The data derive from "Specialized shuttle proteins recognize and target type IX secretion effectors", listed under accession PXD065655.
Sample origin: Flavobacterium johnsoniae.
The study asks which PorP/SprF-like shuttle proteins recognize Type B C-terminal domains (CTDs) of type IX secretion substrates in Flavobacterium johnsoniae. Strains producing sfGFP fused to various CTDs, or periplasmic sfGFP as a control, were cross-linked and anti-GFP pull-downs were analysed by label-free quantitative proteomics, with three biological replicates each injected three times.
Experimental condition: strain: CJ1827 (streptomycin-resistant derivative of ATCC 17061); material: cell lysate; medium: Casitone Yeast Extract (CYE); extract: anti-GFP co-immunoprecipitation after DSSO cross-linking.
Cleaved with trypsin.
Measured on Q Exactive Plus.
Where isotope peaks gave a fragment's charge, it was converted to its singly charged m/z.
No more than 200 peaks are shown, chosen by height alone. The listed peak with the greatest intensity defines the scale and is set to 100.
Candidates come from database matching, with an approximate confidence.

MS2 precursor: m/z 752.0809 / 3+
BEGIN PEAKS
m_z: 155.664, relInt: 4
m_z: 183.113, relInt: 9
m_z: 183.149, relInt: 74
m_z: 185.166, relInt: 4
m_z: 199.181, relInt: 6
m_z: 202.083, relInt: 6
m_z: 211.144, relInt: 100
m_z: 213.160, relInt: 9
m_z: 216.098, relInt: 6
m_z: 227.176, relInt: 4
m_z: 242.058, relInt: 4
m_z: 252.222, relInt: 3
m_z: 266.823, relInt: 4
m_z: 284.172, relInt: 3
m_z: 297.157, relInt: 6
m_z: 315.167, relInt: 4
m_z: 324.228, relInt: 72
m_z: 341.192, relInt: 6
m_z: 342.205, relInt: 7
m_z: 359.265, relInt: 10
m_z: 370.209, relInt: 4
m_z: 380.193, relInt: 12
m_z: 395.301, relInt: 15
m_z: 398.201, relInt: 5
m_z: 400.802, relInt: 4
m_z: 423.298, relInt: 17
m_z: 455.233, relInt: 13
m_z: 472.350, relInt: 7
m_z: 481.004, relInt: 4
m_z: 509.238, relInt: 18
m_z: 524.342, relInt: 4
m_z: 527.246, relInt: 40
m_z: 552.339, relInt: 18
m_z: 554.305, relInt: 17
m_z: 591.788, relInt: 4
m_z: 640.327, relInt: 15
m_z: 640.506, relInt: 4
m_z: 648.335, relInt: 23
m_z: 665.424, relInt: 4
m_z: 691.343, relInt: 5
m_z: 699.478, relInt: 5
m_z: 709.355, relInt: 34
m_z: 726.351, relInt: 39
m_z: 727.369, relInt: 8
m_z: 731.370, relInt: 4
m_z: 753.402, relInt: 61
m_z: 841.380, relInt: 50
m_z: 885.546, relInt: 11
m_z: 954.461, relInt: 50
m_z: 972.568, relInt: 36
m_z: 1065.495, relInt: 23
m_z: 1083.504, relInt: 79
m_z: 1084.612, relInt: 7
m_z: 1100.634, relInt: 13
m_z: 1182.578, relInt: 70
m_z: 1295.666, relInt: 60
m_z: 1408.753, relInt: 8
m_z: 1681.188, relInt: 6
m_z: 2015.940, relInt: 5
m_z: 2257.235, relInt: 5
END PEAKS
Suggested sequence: [+26.0157]-VGNTELSISNLQSADQVLLVK [fairly high, 90%]
PTMs: an acetaldehyde adduct on the N-terminus; Calculated mass: 2253.2216 Da; Matched intensity: 21%; Protein match: T9SS sorting signal type C domain-containing protein (SAMN05444388_1341, A0A1M5WDX0); Position in protein: 426-446; Observed mass: 2253.221 Da
Matched peaks: 527.246: b5 | 972.568: y9 | 709.355: b7-18 | 509.238: b5-18 | 640.327: b6 | 1100.634: y10 | 380.193: b4-18 | 885.546: y8 | 359.265: y3 | 183.113: b2 | 727.369: b7 | 472.350: y4 | 297.157: b3 | 398.201: b4 | 699.478: y6 | 315.167: internal ISN | 370.209: a4